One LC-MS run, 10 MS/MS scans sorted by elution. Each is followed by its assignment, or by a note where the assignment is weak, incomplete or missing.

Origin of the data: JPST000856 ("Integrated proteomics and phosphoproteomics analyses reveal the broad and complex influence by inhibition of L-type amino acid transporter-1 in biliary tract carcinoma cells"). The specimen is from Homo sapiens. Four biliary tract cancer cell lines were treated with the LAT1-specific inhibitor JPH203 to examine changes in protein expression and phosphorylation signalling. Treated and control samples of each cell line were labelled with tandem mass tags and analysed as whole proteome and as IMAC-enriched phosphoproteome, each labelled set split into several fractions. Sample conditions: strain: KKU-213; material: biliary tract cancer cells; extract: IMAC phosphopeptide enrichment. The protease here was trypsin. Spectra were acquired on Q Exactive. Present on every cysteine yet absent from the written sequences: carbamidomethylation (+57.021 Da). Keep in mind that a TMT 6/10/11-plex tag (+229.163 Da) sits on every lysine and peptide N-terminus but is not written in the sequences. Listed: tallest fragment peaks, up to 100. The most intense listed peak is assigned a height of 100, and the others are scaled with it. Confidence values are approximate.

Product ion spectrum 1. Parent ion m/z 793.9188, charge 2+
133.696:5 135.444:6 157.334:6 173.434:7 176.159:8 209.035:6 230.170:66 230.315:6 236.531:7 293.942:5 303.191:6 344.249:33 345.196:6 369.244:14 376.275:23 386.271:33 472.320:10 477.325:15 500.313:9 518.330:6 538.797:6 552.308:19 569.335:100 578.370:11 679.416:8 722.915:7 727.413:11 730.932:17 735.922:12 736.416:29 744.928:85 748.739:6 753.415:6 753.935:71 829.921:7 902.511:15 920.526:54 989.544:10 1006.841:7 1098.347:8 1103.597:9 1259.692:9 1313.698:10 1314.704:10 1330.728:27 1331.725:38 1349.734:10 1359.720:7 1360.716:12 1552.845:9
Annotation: y1 +K = 376.275; y2 +T = 477.325; y3 +T = 578.370; y4 +T = 679.416; y7 +PSG = 920.526; b1 +R = 386.271; b2 +N = 500.313; y7-18 = 902.511; y8-98 = 989.544; y9-98 = 1103.597; b3-98 = 569.335; b5-98 = 753.415; a2 = 472.320; prec-98^2 = 744.928; cleaved tag = 230.170
Top candidate: RNS[+79.9663]PSGTTTK [0.98]
Share of listed intensity explained: 50%
Taxon: Homo sapiens
Observed mass: 1585.823 Da
Residues the ladder does not order: P4-G6

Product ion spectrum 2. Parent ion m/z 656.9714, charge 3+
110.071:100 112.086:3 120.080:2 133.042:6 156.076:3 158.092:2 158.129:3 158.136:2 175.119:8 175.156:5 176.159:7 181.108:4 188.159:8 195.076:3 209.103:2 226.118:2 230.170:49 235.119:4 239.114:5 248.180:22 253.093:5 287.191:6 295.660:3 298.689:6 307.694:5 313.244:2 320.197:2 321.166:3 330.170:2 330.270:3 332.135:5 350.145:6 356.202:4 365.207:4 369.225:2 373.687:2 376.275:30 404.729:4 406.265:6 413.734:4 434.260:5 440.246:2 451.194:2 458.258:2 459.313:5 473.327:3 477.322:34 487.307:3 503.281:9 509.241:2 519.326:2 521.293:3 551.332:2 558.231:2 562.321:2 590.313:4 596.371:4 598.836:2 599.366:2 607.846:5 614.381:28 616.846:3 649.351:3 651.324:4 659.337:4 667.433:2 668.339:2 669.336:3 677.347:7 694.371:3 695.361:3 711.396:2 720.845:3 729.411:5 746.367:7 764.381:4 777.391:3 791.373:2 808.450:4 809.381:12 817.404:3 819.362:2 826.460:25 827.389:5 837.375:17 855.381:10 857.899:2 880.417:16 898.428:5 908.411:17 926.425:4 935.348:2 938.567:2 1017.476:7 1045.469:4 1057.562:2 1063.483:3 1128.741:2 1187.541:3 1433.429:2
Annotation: y1 +K = 376.275; y2 +T = 477.322; y3 +H = 614.381; y3^2 = 307.694; y4 +D = 729.411; y4^2 = 365.207; y5 +P = 826.460; y5^2 = 413.734; b1 +G = 287.191; b2 +F = 434.260; b3 +S = 521.293; b6 +S[+79.9663]SC = 935.348; y2-18 = 459.313; y3-18 = 596.371; y3-18^2 = 298.689; y4-18 = 711.396; y4-18^2 = 356.202; y5-18 = 808.450; y5-18^2 = 404.729; b3-18 = 503.281; b4-98 = 590.313; b5-98 = 677.347; b6-98 = 837.375; b7-98 = 908.411; b8-98 = 1045.469; a2 = 406.265; int(AH-28) = 181.108; int(AH) = 209.103; int(HP) = 235.119; int(HT) = 239.114; int(DH) = 253.093; int(HPD) = 350.145; int(PDHT) = 451.194; imm(H) = 110.071; imm(F) = 120.080; imm(C(cam)) = 133.042; cleaved tag = 230.170
Top candidate: GFSS[+79.9663]SCAHPDHTK [0.75] or GFS[+79.9663]SSCAHPDHTK [0.10] or GFSSS[+79.9663]CAHPDHTK [0.10]
Too few site-determining ions to place the modification firmly.
Taxon: Homo sapiens
Observed mass: 1967.892 Da

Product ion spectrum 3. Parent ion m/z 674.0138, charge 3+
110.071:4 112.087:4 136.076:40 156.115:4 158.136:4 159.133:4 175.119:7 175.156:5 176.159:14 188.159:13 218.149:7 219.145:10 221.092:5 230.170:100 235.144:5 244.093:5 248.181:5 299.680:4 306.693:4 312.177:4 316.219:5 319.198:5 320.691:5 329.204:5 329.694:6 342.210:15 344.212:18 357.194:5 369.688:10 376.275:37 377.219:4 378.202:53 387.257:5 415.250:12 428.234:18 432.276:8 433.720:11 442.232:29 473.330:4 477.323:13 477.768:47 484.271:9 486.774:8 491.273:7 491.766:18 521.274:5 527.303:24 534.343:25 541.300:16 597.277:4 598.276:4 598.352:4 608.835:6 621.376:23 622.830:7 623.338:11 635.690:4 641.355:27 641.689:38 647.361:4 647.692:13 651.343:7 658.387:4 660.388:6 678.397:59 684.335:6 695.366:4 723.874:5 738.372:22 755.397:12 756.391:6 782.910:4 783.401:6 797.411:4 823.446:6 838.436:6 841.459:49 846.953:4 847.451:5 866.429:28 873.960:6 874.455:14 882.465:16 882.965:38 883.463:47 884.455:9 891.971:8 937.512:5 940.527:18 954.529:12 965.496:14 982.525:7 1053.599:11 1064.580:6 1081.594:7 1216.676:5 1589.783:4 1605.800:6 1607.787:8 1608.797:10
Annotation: y1 +K = 376.275; y2 +T = 477.323; y3 +G = 534.343; y4 +S = 621.376; y5 +G = 678.397; y6 +Y = 841.459; y7 +V = 940.527; b1 +N = 344.212; b2 +A = 415.250; y5-18 = 660.388; y6-18 = 823.446; b3-98 = 484.271; b4-98^2 = 320.691; b5-98 = 755.397; b5-98^2 = 378.202; b6-98 = 883.463; b6-98^2 = 442.232; b7-98 = 982.525; b7-98^2 = 491.766; b8-98 = 1081.594; b8-98^2 = 541.300; b9-98^2 = 622.830; b10-98^2 = 651.343; a1 = 316.219; a2 = 387.257; prec-98^3 = 641.355; int(YG) = 221.092; int(DQ) = 244.093; imm(R-17) = 112.087; imm(Y) = 136.076; cleaved tag = 230.170; prec-98^3 iso1 = 641.689
Top candidate: NAS[+79.9663]RDQVVYGSGTK [0.99]
Share of listed intensity explained: 54%
Taxon: Homo sapiens
Observed mass: 2019.020 Da
Residues the ladder does not order: S3-V7

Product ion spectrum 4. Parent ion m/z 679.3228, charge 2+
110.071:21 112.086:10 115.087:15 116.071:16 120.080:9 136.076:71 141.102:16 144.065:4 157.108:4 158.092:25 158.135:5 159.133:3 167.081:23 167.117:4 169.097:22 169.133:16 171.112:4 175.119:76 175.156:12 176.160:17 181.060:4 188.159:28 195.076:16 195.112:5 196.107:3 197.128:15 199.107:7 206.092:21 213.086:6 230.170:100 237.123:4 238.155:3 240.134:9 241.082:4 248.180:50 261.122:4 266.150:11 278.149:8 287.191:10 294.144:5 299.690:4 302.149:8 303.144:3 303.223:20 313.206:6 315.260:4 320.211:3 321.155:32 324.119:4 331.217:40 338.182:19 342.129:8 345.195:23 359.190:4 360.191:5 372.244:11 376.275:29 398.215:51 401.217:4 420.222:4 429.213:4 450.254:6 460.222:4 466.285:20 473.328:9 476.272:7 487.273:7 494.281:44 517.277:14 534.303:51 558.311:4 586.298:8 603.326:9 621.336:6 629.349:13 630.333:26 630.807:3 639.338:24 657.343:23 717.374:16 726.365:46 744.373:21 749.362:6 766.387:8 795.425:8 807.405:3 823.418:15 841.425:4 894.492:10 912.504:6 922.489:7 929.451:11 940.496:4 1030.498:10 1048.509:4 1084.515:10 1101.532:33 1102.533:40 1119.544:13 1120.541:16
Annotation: y1 +R = 175.119; y2 +Y = 338.182; y4 +PV = 534.303; b1 +T = 331.217; b2 +Y = 494.281; b3 +Y = 657.343; y1-18 = 157.108; y1-17 = 158.092; y2-17 = 321.155; y3-17 = 420.222; y4-17 = 517.277; y5-98 = 603.326; y6-98 = 766.387; y7-98 = 929.451; b2-18 = 476.272; b3-18 = 639.338; b4-98 = 726.365; b5-98 = 823.418; b6-98 = 922.489; a1 = 303.223; a2 = 466.285; a3 = 629.349; prec-98^2 = 630.333; int(PVY) = 360.191; imm(R-17) = 112.086; imm(Y) = 136.076; cleaved tag = 230.170
Top candidate: TYYS[+79.9663]PVYR [0.99]
Share of listed intensity explained: 47%
Taxon: Homo sapiens
Observed mass: 1356.631 Da
Residues the ladder does not order: P5-V6

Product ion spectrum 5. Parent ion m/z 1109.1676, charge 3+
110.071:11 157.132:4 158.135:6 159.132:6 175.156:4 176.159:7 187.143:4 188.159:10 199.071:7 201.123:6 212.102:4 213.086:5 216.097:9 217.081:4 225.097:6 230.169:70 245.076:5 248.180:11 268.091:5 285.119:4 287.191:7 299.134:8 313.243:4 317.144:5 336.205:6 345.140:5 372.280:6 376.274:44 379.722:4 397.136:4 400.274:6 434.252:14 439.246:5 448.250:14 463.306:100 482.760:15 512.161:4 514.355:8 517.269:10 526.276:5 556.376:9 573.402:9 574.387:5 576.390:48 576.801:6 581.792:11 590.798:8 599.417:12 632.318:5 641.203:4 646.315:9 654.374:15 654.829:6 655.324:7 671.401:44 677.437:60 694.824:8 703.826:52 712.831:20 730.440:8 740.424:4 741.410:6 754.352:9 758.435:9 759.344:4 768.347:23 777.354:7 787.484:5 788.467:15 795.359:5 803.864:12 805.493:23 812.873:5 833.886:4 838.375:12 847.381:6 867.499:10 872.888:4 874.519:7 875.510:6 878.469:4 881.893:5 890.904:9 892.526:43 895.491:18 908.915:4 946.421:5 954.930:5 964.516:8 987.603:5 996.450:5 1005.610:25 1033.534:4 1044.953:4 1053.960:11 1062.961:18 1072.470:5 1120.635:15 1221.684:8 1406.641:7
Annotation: y1 +K = 376.274; y2 +S = 463.306; y3 +I = 576.390; y4 +T = 677.437; y5 +Q = 805.493; y6 +S = 892.526; y7 +L = 1005.610; y8 +D = 1120.635; y9 +T = 1221.684; b1 +G = 287.191; b2 +L = 400.274; b3 +R = 556.376; b4 +D = 671.401; b4^2 = 336.205; b5 +S = 758.435; b5^2 = 379.722; b6 +H = 895.491; b6^2 = 448.250; y5-18 = 787.484; y5-17 = 788.467; y6-18 = 874.519; y7-18 = 987.603; b4-17 = 654.374; b5-18 = 740.424; b5-17 = 741.410; b6-17 = 878.469; b6-18^2 = 439.246; b7-98 = 964.516; b7-98^2 = 482.760; b8-98^2 = 526.276; b9-98^2 = 590.798; b10-98^2 = 655.324; b11-98^2 = 712.831; b12-98^2 = 777.354; b13-98^2 = 812.873; a2 = 372.280; a5 = 730.440; a6 = 867.499; int(SE-18) = 199.071; int(LS) = 201.123; int(SQ) = 216.097; int(SE) = 217.081; int(SH) = 225.097; int(ED) = 245.076; int(SQT-18) = 299.134; int(SQT) = 317.144; int(QTD) = 345.140; imm(H) = 110.071; cleaved tag = 230.169
Top candidate: GLRDSHS[+79.9663]SEEDEAS[+79.9663]SQTDLSQTISK [0.50] or GLRDSHS[+79.9663]SEEDEASS[+79.9663]QTDLSQTISK [0.45]
Too few site-determining ions to place the modification firmly.
Taxon: Homo sapiens
Observed mass: 3324.481 Da

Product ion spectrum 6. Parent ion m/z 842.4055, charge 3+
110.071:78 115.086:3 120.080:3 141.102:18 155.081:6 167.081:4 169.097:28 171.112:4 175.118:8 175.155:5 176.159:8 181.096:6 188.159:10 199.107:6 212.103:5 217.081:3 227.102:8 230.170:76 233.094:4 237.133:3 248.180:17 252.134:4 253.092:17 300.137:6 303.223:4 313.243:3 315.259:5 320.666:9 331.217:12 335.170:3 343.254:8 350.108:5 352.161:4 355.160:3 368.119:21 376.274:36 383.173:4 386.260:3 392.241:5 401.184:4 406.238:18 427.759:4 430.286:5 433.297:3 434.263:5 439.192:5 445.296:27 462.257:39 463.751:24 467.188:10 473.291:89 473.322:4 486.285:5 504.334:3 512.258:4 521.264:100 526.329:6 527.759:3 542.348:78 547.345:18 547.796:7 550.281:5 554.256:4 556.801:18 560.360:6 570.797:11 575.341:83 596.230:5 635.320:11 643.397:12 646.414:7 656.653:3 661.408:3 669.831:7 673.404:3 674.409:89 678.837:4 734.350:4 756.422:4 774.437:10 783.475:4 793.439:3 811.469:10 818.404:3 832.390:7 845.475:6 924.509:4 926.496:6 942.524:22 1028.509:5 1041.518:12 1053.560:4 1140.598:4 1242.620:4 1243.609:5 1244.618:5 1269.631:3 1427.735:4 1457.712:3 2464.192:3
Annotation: y1 +K = 376.274; y3^2 +PS[+79.9663] = 320.666; b1 +T = 331.217; b2 +M = 462.257; b3 +I = 575.341; b4 +V = 674.409; b5 +H = 811.469; b5^2 = 406.238; b6 +D = 926.496; b6^2 = 463.751; b7 +D = 1041.518; b7^2 = 521.264; b8 +V = 1140.598; b8^2 = 570.797; b9 +E = 1269.631; b9^2 = 635.320; b10^2 +S = 678.837; y2-98 = 445.296; y3-98 = 542.348; y4-98 = 643.397; y5-98 = 774.437; y6-98 = 845.475; y7-98 = 942.524; b7-18^2 = 512.258; b10-18^2 = 669.831; b11-18^2 = 734.350; a1 = 303.223; a2 = 434.263; a3 = 547.345; a4 = 646.414; a5 = 783.475; int(PA-28) = 141.102; int(PA) = 169.097; int(TP-28) = 171.112; int(TP-18) = 181.096; int(TP) = 199.107; int(ES) = 217.081; int(EP) = 227.102; int(MT) = 233.094; int(VH) = 237.133; int(HD) = 253.092; int(PAM) = 300.137; int(VHD) = 352.161; int(HDD) = 368.119; int(PAMT) = 401.184; int(VHDD) = 467.188; imm(H) = 110.071; cleaved tag = 230.170
Top candidate: TMIVHDDVESEPAMTPS[+79.9663]K [0.95]
Share of listed intensity explained: 74%
Taxon: Homo sapiens
Observed mass: 2524.195 Da
Residues the ladder does not order: E11-T15, P16-S17

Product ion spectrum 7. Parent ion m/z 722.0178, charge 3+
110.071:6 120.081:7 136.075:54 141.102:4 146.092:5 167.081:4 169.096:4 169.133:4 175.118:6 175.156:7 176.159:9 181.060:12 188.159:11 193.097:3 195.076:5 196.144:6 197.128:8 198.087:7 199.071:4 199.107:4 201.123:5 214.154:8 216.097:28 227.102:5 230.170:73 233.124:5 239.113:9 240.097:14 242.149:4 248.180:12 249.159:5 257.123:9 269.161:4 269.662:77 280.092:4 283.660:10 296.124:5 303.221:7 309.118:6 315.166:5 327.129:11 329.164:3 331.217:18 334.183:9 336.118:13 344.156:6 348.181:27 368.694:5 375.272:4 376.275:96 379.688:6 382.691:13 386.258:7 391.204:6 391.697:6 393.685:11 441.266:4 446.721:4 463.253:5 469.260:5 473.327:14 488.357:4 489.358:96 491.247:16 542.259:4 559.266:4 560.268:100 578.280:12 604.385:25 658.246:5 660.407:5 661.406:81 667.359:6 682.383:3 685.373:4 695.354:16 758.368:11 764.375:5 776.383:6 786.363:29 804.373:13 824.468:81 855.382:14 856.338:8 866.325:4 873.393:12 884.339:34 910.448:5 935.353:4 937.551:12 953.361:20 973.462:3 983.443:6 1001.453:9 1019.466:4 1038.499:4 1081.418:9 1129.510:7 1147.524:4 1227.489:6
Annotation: y1 +K = 376.275; y2 +I = 489.358; y3 +D = 604.385; y4 +G = 661.406; y5 +Y = 824.468; y6 +I = 937.551; b1 +T = 331.217; b2 +C = 491.247; b3 +S[+79.9663] = 658.246; b5 +PE = 884.339; b8 +SQQ = 1227.489; b3-98 = 560.268; b5-98 = 786.363; b5-18 = 866.325; b6-98 = 873.393; b6-18 = 953.361; b7-98 = 1001.453; b7-18 = 1081.418; b8-98 = 1129.510; a1 = 303.221; a2 = 463.253; int(SQ-18) = 198.087; int(PE-28) = 199.107; int(QI-28) = 214.154; int(SQ) = 216.097; int(PE) = 227.102; int(QI) = 242.149; int(QQ) = 257.123; int(YGD) = 336.118; int(SQQ) = 344.156; imm(Y) = 136.075; cleaved tag = 230.170
Top candidate: TCS[+79.9663]PESQQIYGDIK [0.99]
Share of listed intensity explained: 62%
Taxon: Homo sapiens
Observed mass: 2163.032 Da
Residues the ladder does not order: P4-E5, S6-Q8

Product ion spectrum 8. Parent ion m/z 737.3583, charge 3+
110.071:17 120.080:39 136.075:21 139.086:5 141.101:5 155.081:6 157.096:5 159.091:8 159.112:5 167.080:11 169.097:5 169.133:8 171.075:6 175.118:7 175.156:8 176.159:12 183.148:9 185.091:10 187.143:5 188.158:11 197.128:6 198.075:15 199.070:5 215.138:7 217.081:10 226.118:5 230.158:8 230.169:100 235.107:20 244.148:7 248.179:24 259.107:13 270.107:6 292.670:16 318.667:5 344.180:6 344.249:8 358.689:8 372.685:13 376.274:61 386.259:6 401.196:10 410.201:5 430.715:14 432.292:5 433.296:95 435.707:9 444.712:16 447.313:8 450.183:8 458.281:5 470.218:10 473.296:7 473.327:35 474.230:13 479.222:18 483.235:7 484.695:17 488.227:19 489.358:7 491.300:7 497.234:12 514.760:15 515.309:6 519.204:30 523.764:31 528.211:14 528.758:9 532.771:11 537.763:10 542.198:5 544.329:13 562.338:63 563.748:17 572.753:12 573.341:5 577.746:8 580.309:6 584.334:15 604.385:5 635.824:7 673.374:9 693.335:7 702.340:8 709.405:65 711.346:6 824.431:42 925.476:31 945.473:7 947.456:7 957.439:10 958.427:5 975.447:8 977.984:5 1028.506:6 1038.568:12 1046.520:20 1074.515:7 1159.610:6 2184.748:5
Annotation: y1 +K = 376.274; y2 +G = 433.296; y3 +E = 562.338; y4 +F = 709.405; y5 +D = 824.431; y6 +T = 925.476; y7 +L = 1038.568; b2 +RE = 515.309; b5^2 +S[+79.9663]CG = 450.183; y3-18 = 544.329; b3-98 = 584.334; b3-98^2 = 292.670; b4-98^2 = 372.685; b5-98^2 = 401.196; b6-98^2 = 444.712; b6-18^2 = 484.695; b7-98 = 975.447; b7-98^2 = 488.227; b7-18^2 = 528.211; b8-98 = 1074.515; b8-98^2 = 537.763; b8-18^2 = 577.746; b11-98^2 = 702.340; int(LT-28) = 187.143; int(LT-18) = 197.128; int(TD-18) = 199.070; int(LT) = 215.138; int(TD) = 217.081; imm(F) = 120.080; cleaved tag = 230.169
Top candidate: RES[+79.9663]CGSSVLTDFEGK [0.99]
Share of listed intensity explained: 51%
Taxon: Homo sapiens
Observed mass: 2209.053 Da
Residues the ladder does not order: R1-E2, S3-G5, S6-V8

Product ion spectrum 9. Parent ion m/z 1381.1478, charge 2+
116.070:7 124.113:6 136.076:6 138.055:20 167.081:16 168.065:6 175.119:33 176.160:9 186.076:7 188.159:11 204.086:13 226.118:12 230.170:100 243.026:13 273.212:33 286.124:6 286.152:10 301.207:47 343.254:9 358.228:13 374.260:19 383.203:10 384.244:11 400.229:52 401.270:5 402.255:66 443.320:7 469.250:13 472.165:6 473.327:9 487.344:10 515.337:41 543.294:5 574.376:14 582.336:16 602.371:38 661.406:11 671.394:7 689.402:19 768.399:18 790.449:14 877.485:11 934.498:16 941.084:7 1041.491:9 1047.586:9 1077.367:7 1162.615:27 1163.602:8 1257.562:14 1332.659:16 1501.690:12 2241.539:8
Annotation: y1 +R = 175.119; y3 +PQ = 400.229; b1 +A = 301.207; b2 +T = 402.255; b3 +L = 515.337; b4 +S = 602.371; b5 +S = 689.402; b6 +T = 790.449; b7 +S = 877.485; b8 +G = 934.498; b9 +L = 1047.586; b10 +D = 1162.615; y2-17 = 286.152; y3-17 = 383.203; y4-98 = 469.250; y5-98 = 582.336; y7-98 = 768.399; y10-98 = 1041.491; y12-98 = 1257.562; y14-98 = 1501.690; b2-18 = 384.244; b5-18 = 671.394; a1 = 273.212; a2 = 374.260; a3 = 487.344; a4 = 574.376; a5 = 661.406; int(PQ) = 226.118; cleaved tag = 230.170
Top candidate: ATLSSTSGLDLMSESGEGEIS[+79.9663]PQR [0.99]
Share of listed intensity explained: 76%
Taxon: Homo sapiens
Observed mass: 2760.281 Da
Residues the ladder does not order: L11-S21, P22-Q23

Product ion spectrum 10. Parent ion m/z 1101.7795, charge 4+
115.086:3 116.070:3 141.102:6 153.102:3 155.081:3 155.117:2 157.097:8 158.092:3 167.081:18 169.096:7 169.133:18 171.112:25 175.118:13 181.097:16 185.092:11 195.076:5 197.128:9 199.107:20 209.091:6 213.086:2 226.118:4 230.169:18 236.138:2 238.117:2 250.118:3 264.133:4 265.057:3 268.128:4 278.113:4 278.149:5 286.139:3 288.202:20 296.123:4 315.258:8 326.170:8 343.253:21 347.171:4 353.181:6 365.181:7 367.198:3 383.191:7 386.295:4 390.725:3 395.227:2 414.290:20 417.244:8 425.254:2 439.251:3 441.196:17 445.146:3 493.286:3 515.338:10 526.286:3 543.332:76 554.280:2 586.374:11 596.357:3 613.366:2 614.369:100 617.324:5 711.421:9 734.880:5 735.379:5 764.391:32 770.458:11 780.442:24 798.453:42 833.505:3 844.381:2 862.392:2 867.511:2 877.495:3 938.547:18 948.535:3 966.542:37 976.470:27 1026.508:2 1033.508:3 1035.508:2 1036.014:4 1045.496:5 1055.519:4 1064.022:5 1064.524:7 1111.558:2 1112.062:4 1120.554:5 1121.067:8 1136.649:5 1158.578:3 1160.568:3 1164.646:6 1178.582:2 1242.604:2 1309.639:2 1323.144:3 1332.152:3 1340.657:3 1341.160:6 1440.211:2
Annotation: y1 +R = 175.118; y2 +L = 288.202; y3 +E = 417.244; y5 +AE = 617.324; y6 +F = 764.391; y8 +PD = 976.470; b1 +L = 343.253; b2 +A = 414.290; b3 +E = 543.332; b4 +A = 614.369; b5 +P = 711.421; b6 +S = 798.453; b8 +PA = 966.542; b10 +PT = 1164.646; y1-17 = 158.092; y7-17 = 862.392; y9-98 = 1045.496; y10-98 = 1158.578; y13-98^2 = 734.880; y19-98^2 = 1035.508; y20-98^2 = 1064.022; y23-98^2 = 1242.604; y25-98^2 = 1340.657; b4-18 = 596.357; b6-18 = 780.442; b7-18 = 877.495; b8-18 = 948.535; a1 = 315.258; a2 = 386.295; a3 = 515.338; a4 = 586.374; a6 = 770.458; a8 = 938.547; a10 = 1136.649; int(AP-28) = 141.102; int(GP) = 155.081; int(PS-28) = 157.097; int(PS-18) = 167.081; int(AP) = 169.096; int(PV-28) = 169.133; int(LG) = 171.112; int(PT-18) = 181.097; int(PS) = 185.092; int(PV) = 197.128; int(PT) = 199.107; int(PD) = 213.086; int(PQ) = 226.118; int(PS[+79.9663]) = 265.057; int(DLG) = 286.139; int(PVE) = 326.170; int(APSP) = 353.181; int(PAPT) = 367.198; int(DLGP) = 383.191; int(PTPV) = 395.227; int(PVED) = 441.196; int(PVEDL) = 554.280; cleaved tag = 230.169; y13-98^2 iso1 = 735.379; y19-98^2 iso1 = 1036.014; y20-98^2 iso1 = 1064.524; y25-98^2 iso1 = 1341.160
Top candidate: LAEAPSPAPTPS[+79.9663]PTPVEDLGPQTSTSPGRLS[+79.9663]PDFAEELR [0.55] or LAEAPSPAPTPSPT[+79.9663]PVEDLGPQTSTSPGRLS[+79.9663]PDFAEELR [0.35] or LAEAPSPAPT[+79.9663]PSPTPVEDLGPQTSTSPGRLS[+79.9663]PDFAEELR [0.05]
Too few site-determining ions to place the modification firmly.
Observed mass: 4403.089 Da